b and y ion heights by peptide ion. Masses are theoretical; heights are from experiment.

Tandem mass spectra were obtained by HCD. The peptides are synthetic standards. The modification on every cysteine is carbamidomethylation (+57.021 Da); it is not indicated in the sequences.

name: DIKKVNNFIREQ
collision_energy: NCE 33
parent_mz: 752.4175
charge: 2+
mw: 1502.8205
peakList:
  147.076: 10  # y1
  229.118: 5  # b2
  276.119: 1  # y2
  357.213: 4  # b3
  432.220: 25  # y3
  485.308: 14  # b4
  545.304: 15  # y4
  574.315: 40  # y9++
  584.377: 23  # b5
  614.862: 4  # b10++
  638.362: 62  # y10++
  679.383: 5  # b11++
  692.373: 18  # y5
  694.904: 18  # y11++
  698.420: 3  # b6
  806.416: 22  # y6
  812.462: 1  # b7
  920.458: 83  # y7
  959.531: 1  # b8
  1019.527: 100  # y8
  1072.615: 1  # b9
  1147.622: 53  # y9
  1275.717: 7  # y10

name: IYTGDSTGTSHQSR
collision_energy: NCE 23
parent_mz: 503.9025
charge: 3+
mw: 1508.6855
peakList:
  175.119: 1  # y1
  262.151: 1  # y2
  277.155: 15  # b2
  378.202: 2  # b3
  390.210: 1  # y3
  480.728: 3  # y9++
  527.268: 1  # y4
  538.242: 3  # y10++
  566.753: 13  # y11++
  614.300: 1  # y5
  617.276: 100  # y12++
  698.808: 23  # y13++
  715.348: 1  # y6
  772.370: 1  # y7
  873.417: 1  # y8
  960.449: 1  # y9

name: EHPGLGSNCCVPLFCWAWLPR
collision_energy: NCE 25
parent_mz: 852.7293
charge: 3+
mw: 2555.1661
peakList:
  175.119: 6  # y1
  272.172: 22  # y2
  385.256: 17  # y3
  556.716: 8  # b10++
  571.335: 14  # y4
  606.250: 17  # b11++
  642.372: 16  # y5
  654.777: 9  # b12++
  673.347: 67  # y10++
  828.452: 19  # y6
  988.482: 23  # y7
  1112.425: 9  # b10
  1135.551: 29  # y8
  1211.493: 39  # b11
  1248.635: 9  # y9
  1345.687: 100  # y10

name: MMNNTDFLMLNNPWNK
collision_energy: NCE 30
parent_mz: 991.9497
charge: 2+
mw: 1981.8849
peakList:
  147.113: 7  # y1
  261.156: 32  # y2
  263.088: 22  # b2
  377.131: 16  # b3
  447.235: 8  # y3
  491.174: 6  # b4
  544.288: 100  # y4
  592.222: 8  # b5
  658.331: 31  # y5
  707.249: 5  # b6
  772.374: 37  # y6
  854.317: 5  # b7
  885.458: 43  # y7
  967.401: 6  # b8
  1016.498: 62  # y8
  1129.582: 34  # y9
  1276.651: 23  # y10
  1391.678: 21  # y11
  1492.725: 14  # y12
  1606.768: 6  # y13
  1720.811: 2  # y14

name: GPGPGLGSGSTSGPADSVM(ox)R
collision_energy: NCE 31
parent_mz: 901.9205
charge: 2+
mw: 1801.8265
peakList:
  155.081: 44  # b2
  175.119: 78  # y1
  309.156: 39  # b4
  322.154: 27  # y2
  366.177: 43  # b5
  421.223: 65  # y3
  479.261: 66  # b6
  508.255: 46  # y4
  791.372: 18  # y7
  796.373: 100  # y17++
  824.883: 36  # y18++
  848.393: 65  # y8
  935.425: 19  # y9
  1036.473: 30  # y10
  1180.526: 68  # y12
  1267.558: 27  # y13
  1324.580: 75  # y14
  1648.760: 28  # y18

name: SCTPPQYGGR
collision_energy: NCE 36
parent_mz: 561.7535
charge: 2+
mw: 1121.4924
peakList:
  175.119: 15  # y1
  248.070: 19  # b2
  289.162: 4  # y3
  339.172: 26  # y6++
  349.118: 2  # b3
  387.698: 60  # y7++
  452.225: 16  # y4
  580.284: 17  # y5
  677.337: 69  # y6
  774.389: 100  # y7
  875.437: 39  # y8

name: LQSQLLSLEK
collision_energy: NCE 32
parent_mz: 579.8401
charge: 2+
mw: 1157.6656
peakList:
  147.113: 13  # y1
  242.150: 77  # b2
  276.155: 14  # y2
  329.182: 29  # b3
  351.723: 1  # y6++
  389.239: 15  # y3
  415.753: 1  # y7++
  457.241: 3  # b4
  459.269: 1  # y8++
  476.271: 51  # y4
  523.298: 2  # y9++
  570.325: 2  # b5
  589.356: 30  # y5
  683.409: 1  # b6
  702.440: 22  # y6
  770.441: 1  # b7
  830.498: 10  # y7
  917.530: 100  # y8
  1045.589: 6  # y9

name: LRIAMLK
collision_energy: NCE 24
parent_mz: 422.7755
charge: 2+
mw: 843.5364
peakList:
  147.113: 66  # y1
  227.660: 1  # b4++
  260.197: 19  # y2
  270.192: 4  # b2
  288.183: 1  # y5++
  293.181: 3  # b5++
  349.723: 1  # b6++
  366.233: 2  # y6++
  383.277: 2  # b3
  391.237: 3  # y3
  454.314: 14  # b4
  462.274: 2  # y4
  575.359: 7  # y5
  585.354: 78  # b5
  698.438: 100  # b6
  731.460: 1  # y6